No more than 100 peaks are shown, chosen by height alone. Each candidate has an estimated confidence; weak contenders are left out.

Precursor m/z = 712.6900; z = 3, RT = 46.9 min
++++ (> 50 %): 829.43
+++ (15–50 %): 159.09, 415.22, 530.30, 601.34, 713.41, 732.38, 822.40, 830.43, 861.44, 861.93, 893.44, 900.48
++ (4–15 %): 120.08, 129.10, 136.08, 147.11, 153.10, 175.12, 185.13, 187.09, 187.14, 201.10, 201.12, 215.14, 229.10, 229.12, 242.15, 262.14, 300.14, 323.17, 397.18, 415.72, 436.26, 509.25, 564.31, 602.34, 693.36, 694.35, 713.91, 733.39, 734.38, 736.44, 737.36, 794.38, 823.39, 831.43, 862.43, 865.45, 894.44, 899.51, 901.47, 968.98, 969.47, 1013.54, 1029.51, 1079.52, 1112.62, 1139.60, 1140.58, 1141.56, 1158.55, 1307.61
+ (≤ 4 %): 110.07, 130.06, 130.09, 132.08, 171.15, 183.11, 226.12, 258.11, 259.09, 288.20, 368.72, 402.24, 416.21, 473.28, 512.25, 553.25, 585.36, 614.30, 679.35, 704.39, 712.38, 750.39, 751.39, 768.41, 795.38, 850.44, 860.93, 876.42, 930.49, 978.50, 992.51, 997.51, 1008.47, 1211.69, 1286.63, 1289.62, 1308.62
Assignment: EVWPPQLQEQ[+0.9840]APMAGALNR, probability 98%
Elemental formula: C94H146N26O29S
Theoretical neutral mass: 2135.0470 Da
Precursor mass error: +0.6 ppm
Explained intensity: 63%
Neutral mass: 2135.048 Da
Order not shown by the fragments: E1-V2, P5-Q6, L17-N18
Peaks accounted for: imm W at 159.09 | y1 at 175.12 | internal-AL at 185.13 | internal-PM-CO at 201.10 | a2 at 201.12 | internal-PQ at 226.12 | internal-PM at 229.10 | b2 at 229.12 | internal-QL at 242.15 | internal-QE at 258.11 | internal-EQ[+0.9840] at 259.09 | internal-APM at 300.14 | internal-PPQ at 323.17 | b3-H2O at 397.18 | y3 at 402.24 | y8(2+) at 415.22 | y8(2+) isotope at 415.72 | internal-PPQL at 436.26 | y4 at 473.28 | internal-WPPQ at 509.25 | b4 at 512.25 | y5 at 530.30 | internal-PPQLQ at 564.31 | y6 at 601.34 | y6 isotope at 602.34 | internal-PPQLQE at 693.36 | y7 at 732.38 | y7 isotope at 733.39 | b6 at 737.36 | y8 at 829.43 | y8 isotope at 830.43 | y8 2nd isotope at 831.43 | b7 at 850.44 | y16(2+) at 861.44 | y16(2+) isotope at 861.93 | y16(2+) 2nd isotope at 862.43 | y9 at 900.48 | y9 isotope at 901.47 | b8 at 978.50 | y10 at 1029.51 | y11 at 1158.55 | b11-H2O at 1289.62 | b11 at 1307.61 | b11 isotope at 1308.62

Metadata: The biological material was derived from Homo sapiens. The spectra were recorded with HCD fragmentation.